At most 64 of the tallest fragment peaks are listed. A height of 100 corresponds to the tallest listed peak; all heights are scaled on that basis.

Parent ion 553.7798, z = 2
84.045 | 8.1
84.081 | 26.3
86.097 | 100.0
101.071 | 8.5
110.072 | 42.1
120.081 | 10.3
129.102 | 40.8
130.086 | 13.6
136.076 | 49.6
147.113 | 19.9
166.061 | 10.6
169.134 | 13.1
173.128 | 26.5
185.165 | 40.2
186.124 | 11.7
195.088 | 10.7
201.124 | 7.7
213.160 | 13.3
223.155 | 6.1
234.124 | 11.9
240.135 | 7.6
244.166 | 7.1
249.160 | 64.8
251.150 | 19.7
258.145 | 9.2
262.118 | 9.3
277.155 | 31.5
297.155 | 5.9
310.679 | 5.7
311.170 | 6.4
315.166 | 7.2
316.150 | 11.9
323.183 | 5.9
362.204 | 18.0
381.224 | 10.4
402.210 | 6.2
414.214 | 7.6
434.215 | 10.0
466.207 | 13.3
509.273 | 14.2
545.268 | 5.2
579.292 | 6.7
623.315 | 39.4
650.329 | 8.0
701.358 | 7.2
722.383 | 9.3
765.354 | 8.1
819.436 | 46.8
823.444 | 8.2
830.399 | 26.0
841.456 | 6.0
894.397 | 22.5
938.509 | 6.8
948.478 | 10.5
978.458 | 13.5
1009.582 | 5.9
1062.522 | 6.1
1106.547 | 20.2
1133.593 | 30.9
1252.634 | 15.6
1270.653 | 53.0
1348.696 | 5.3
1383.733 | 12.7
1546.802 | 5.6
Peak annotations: 466.207 y4, 579.292 y5 +I, 650.329 y6 +A, 765.354 y7 +D, 894.397 y8 +E, 213.160 b2 +VI, 402.210 y4-CH4SO, 701.358 y7-CH4SO, 830.399 y8-CH4SO, 185.165 a2, 545.268 precursor-NH3^2+, 1106.547 precursor, 84.045 E-H2O immonium, 86.097 L/I immonium
Call: VIEDAIGSM[+15.9949]R - confident
Formula: C45H79N13O17S
Precursor mass error: +1.2 ppm
Share of listed intensity explained: 25%
Protein match: Peptidase S54 rhomboid domain-containing protein (NCAV_1298, A0A2K5AS53)
Position in protein: 72-81
Neutral mass: 1105.545 Da
Order taken from the database: V1-I2, G7-R10

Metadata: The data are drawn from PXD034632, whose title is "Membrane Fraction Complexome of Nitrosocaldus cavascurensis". Sample species: Candidatus Nitrosocaldus cavascurensis. Sample conditions: material: cell membrane fraction; medium: freshwater medium with 1 mM ammonium chloride and 1 mM pyruvate; setting: bioreactor batch culture at 68 °C, pH 7.0; extract: n-dodecyl-beta-D-maltoside solubilized membrane proteins, blue-native PAGE gel bands. The digest was prepared with trypsin. Note that the instrument was Q Exactive HF. Where isotope peaks gave a fragment's charge, it was converted to its singly charged m/z.